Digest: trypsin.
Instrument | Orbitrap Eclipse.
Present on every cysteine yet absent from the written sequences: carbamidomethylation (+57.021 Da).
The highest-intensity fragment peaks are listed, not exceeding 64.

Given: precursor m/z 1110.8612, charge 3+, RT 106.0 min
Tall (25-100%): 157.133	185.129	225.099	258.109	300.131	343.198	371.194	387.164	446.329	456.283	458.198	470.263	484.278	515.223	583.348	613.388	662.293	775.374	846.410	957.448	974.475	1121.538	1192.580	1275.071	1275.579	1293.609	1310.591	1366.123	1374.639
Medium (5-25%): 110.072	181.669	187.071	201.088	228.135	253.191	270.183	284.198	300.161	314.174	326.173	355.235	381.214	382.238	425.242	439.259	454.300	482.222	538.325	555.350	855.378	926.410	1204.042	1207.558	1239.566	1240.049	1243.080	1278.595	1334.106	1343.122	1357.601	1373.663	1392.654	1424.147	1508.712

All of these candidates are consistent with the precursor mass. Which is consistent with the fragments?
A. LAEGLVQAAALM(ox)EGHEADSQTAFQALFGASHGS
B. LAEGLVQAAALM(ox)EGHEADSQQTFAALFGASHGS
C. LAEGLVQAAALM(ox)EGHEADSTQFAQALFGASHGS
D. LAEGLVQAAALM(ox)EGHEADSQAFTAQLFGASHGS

A = LAEGLVQAAALM(ox)EGHEADSQTAFQALFGASHGS. Totals of matched b and y ions: 26 for A, 24 for B, 24 for C and 22 for D.

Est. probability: 99%
Peaks accounted for:
662.29 → y7
515.22 → y6
371.19 → b4
456.28 → a5
846.41 → y9
1121.54 → y11
185.13 → b2
775.37 → y8
300.13 → y3
387.16 → y4
1374.64 → y27(2+)
258.11 → y6(2+)
1275.58 → y25(2+) isotope
157.13 → a2
484.28 → b5
1293.61 → y13
974.48 → y10
1192.58 → y12
1366.12 → y27-17(2+)
1310.59 → y26(2+)
343.20 → a4
458.20 → y5
957.45 → y10-17
583.35 → b6
1275.07 → y25(2+)
225.10 → int(SH)
1278.60 → b25(2+)
228.14 → int(VQ)
555.35 → a6
1239.57 → y24(2+)
110.07 → imm H
187.07 → int(EG)
270.18 → int(GLV)
1424.15 → y28(2+)
1207.56 → y24-64(2+)
1204.04 → y23(2+)
314.17 → b3
1243.08 → b24(2+)
1508.71 → y15
201.09 → int(AE)